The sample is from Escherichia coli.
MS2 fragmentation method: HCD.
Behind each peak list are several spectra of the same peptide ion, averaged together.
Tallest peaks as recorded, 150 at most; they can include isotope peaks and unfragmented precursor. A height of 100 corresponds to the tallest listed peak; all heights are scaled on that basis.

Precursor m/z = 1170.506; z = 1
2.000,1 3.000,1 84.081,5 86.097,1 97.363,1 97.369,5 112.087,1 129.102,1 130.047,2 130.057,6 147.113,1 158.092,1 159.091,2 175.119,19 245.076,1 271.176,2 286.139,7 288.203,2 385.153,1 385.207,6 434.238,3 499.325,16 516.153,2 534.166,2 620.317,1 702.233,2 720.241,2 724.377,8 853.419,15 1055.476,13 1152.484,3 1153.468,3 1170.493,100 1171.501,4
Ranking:
1) DSDESWYLR [confident]
Modified residues: none
Elemental formula: C51H71N13O19
Calculated mass: 1169.4989 Da
Matched intensity: 76%
Protein match: Antigen 43 (flu, P39180)
Ion assignments: 1170.493 p, 175.119 y1, 853.419 y6, 1055.476 y8, 724.377 y5, 1171.501 p+i, 1152.484 p-18, 1153.468 p-17, 534.166 b5, 702.233 b6-18, 720.241 b6, 516.153 b5-18, 159.091 Imm-W, 288.203 y2, 86.097 Imm-L/I, 620.317 y4-17, 112.087 Imm-R-17, 245.076 int(DE)